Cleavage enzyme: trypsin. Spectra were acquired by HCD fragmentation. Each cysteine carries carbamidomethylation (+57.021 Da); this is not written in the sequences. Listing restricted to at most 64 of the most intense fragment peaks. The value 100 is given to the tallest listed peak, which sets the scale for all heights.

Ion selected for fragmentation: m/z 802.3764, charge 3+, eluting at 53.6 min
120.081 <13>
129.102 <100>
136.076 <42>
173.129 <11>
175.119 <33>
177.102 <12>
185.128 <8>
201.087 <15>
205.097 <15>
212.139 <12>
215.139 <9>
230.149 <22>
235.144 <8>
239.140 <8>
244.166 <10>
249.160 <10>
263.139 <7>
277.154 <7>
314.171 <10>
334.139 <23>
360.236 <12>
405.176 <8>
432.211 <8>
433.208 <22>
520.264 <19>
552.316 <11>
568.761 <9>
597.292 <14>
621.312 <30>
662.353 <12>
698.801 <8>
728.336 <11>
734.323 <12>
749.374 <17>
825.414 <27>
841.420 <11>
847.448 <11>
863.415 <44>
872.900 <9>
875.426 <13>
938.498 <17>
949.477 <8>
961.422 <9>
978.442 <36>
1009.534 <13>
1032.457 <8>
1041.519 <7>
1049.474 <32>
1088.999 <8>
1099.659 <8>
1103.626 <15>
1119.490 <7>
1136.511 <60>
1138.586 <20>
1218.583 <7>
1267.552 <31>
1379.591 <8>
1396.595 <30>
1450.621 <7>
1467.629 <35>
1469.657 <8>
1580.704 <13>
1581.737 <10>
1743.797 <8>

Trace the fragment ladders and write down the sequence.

The uncharged mass of the precursor at m/z 802.3764 (3+) is 2404.107 Da.

y series, read from the C-terminus, starting from water plus a proton (19.018):
y1 175.119: +156.101 = R
y3 360.236: +185.117 = possibly G + K
y4 520.264: +160.028 = C(+57.02)
y5 621.312: +101.048 = T
y6 749.374: +128.062 = Q
y7 863.415: +114.041 = N
y8 978.442: +115.027 = D
y9 1049.474: +71.032 = A
y10 1136.511: +87.037 = S
y11 1267.552: +131.041 = M
y12 1396.595: +129.043 = E
y13 1467.629: +71.034 = A
y14 1580.704: +113.075 = L/I
The whole peptide (MH+) lies 824.41 above the last y ion, matching an unread stretch

Here is the b series, read from the N-terminus and starting from a proton (1.007):
b2 230.149: +229.142 = possibly K + T
b 662.353: +432.204 = an unread stretch
b 825.414: +163.061 = Y
b 938.498: +113.084 = L/I
b 1009.534: +71.036 = A
b 1138.586: +129.052 = E

Putting the steps together: [gap 229.142][gap 432.204]YLAEMSADNQTC[gap 185.117]R. This is not a full sequence. Read L as L or I.

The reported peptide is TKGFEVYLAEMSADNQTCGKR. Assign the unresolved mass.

229.142 = TK (calculated 229.143)
432.204 = GFEV (calculated 432.201)
185.117 = GK (calculated 185.116)
Total: 2404.115 Da calculated, 2404.107 Da from the precursor.

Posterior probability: 98%
Fragment ions:
y1 175.119
y3 360.236
y4 520.264
y5 621.312
y6 749.374
y7 863.415
y7²⁺ 432.211
y8 978.442
y9 1049.474
y10 1136.511
y10²⁺ 568.761
y11 1267.552
y12 1396.595
y12²⁺ 698.801
y13 1467.629
y13²⁺ 734.323
y14 1580.704
b2 230.149
b6 662.353
b7 825.414
b8 938.498
b9 1009.534
b10 1138.586
y8-NH3 961.422
y9-NH3 1032.457
y10-NH3 1119.490
b2-H2O 212.139
internal GF-CO 177.102
internal LA 185.128
internal AE 201.087
internal GF 205.097
internal VY-CO 235.144
internal YL-CO 249.160
internal VY 263.139
internal YL 277.154
internal LAE 314.171
internal GFE 334.139
internal GFEV 433.208
imm(F) 120.081
imm(Y) 136.076